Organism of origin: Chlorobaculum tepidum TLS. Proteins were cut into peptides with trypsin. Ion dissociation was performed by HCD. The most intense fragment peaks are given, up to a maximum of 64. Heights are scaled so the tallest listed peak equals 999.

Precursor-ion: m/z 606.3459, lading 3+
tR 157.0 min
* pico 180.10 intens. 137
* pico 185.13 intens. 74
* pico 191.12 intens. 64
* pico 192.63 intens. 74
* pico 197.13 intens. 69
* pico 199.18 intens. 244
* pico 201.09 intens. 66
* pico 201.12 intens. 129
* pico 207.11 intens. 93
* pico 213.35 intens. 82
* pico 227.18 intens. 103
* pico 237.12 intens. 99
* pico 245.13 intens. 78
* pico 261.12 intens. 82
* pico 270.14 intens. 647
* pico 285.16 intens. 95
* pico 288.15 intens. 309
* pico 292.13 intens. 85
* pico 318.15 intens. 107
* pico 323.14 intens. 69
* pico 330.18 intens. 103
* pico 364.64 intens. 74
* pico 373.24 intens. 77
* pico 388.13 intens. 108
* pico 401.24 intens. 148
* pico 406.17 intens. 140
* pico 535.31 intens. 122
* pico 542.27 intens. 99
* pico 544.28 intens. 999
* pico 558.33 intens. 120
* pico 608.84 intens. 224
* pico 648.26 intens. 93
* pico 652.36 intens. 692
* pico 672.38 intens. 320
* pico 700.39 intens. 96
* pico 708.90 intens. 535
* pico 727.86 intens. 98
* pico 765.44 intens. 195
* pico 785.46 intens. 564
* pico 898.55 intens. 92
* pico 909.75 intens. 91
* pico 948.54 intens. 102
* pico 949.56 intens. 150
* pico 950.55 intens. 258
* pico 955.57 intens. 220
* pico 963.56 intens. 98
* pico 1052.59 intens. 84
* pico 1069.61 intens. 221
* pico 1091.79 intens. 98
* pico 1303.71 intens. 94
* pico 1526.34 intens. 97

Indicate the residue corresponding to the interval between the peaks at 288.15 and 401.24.
The residue mass of leucine or isoleucine (L/I) is 113.08, which matches the gap of 113.09.

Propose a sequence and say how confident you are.
SSLLLSFNGILKPQSGR
Match probability: 99%

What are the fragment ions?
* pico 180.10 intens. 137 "?"
* pico 185.13 intens. 74 "?"
* pico 191.12 intens. 64 "?"
* pico 192.63 intens. 74 "?"
* pico 197.13 intens. 69 "?"
* pico 199.18 intens. 244 "internal LL-CO"
* pico 201.09 intens. 66 "?"
* pico 201.12 intens. 129 "internal SL"
* pico 207.11 intens. 93 "?"
* pico 213.35 intens. 82 "?"
* pico 227.18 intens. 103 "internal LL"
* pico 237.12 intens. 99 "?"
* pico 245.13 intens. 78 "?"
* pico 261.12 intens. 82 "?"
* pico 270.14 intens. 647 "b3-H2O"
* pico 285.16 intens. 95 "internal NGI"
* pico 288.15 intens. 309 "b3"
* pico 292.13 intens. 85 "?"
* pico 318.15 intens. 107 "?"
* pico 323.14 intens. 69 "?"
* pico 330.18 intens. 103 "?"
* pico 364.64 intens. 74 "?"
* pico 373.24 intens. 77 "a4"
* pico 388.13 intens. 108 "?"
* pico 401.24 intens. 148 "b4"
* pico 406.17 intens. 140 "internal SFNG"
* pico 535.31 intens. 122 "y10 2+"
* pico 542.27 intens. 99 "?"
* pico 544.28 intens. 999 "y5"
* pico 558.33 intens. 120 "?"
* pico 608.84 intens. 224 "y11 2+"
* pico 648.26 intens. 93 "?"
* pico 652.36 intens. 692 "y12 2+"
* pico 672.38 intens. 320 "y6"
* pico 700.39 intens. 96 "y13-NH3 2+"
* pico 708.90 intens. 535 "y13 2+"
* pico 727.86 intens. 98 "?"
* pico 765.44 intens. 195 "y14 2+"
* pico 785.46 intens. 564 "y7"
* pico 898.55 intens. 92 "y8"
* pico 909.75 intens. 91 "?"
* pico 948.54 intens. 102 "?"
* pico 949.56 intens. 150 "?"
* pico 950.55 intens. 258 "?"
* pico 955.57 intens. 220 "y9"
* pico 963.56 intens. 98 "?"
* pico 1052.59 intens. 84 "y10-NH3"
* pico 1069.61 intens. 221 "y10"
* pico 1091.79 intens. 98 "?"
* pico 1303.71 intens. 94 "y12"
* pico 1526.34 intens. 97 "?"

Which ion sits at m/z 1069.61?
The ion y10 accounts for m/z 1069.61: the last 10 residues (NGILKPQSGR), charge 1+.

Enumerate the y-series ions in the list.
y5, y6, y7, y8, y9, y10, y11, y12, y13 and y14.

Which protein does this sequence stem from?
Putative ABC transporter ATP-binding protein CT0391 (CT0391, Q8KFD6), residues 47 to 63.